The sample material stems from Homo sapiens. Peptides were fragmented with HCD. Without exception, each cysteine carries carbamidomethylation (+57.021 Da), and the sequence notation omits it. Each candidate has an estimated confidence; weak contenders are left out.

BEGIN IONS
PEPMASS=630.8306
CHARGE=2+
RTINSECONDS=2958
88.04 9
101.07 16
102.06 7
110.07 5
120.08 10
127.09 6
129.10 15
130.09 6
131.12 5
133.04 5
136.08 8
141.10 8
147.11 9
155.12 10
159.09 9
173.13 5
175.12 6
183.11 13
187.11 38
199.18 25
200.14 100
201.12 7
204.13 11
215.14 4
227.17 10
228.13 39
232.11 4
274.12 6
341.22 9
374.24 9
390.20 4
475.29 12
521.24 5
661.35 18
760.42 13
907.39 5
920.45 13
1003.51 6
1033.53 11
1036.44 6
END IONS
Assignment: NILCVGETGIGK [leaning] or NILCVGETGLGK [doubtful]
Precursor neutral mass: 1259.647 Da
Assigned peaks (top candidate):
a2	200.14
b2	228.13
y2-NH3	187.11
internal IL-CO	199.18
y7	661.35
y1-H2O	129.10
y8	760.42
y9	920.45
y5	475.29
y10	1033.53
y2	204.13
internal IL	227.17
y4	374.24
b3	341.22
y1	147.11
immonium E	102.06
y1-NH3	130.09
immonium C(cam)	133.04